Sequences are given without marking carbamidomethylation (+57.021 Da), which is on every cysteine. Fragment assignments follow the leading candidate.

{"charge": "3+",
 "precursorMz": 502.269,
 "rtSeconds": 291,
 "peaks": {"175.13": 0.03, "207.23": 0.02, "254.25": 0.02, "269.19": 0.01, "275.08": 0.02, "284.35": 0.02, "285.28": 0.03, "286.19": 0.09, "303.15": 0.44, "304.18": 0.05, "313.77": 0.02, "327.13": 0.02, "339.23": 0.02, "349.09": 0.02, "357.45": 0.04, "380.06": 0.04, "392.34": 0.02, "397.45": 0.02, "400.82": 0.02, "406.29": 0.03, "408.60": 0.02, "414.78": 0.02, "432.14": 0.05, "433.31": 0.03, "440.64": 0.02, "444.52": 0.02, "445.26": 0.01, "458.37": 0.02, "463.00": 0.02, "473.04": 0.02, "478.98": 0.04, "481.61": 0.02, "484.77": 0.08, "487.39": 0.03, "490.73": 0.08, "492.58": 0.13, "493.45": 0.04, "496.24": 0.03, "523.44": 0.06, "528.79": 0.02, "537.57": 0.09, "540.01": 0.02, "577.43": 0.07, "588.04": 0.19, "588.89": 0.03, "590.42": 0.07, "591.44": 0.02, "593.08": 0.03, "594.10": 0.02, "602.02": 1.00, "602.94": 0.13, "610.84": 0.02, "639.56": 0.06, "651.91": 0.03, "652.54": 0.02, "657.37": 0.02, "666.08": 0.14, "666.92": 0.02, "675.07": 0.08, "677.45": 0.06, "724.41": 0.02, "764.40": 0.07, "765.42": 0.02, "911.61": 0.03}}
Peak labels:
175.13 y1
303.15 y2
432.14 y3
590.42 y5
677.45 y6
764.40 y7
911.61 y8
639.56 y11++
414.78 b7++
458.37 b8++
537.57 b10++
602.02 b11++
666.08 b12++
286.19 y2-NH3
577.43 b5-NH3
591.44 y5 isotope
765.42 y7 isotope
Peptide: ARRPIFSSSAEQR
ID confidence: high, 99%
Molecular formula: C63H105N23O20
Calculated monoisotopic mass: 1503.7906 Da
Cleavages seen: 8 of 12
Neutral mass: 1503.785 Da

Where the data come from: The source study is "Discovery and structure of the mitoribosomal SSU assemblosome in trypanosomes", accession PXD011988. Taxon: Trypanosoma brucei brucei TREU927. Enzyme: trypsin. Spectrometer: LTQ Orbitrap Elite. The fragment scans are low resolution (about ±0.5 m/z).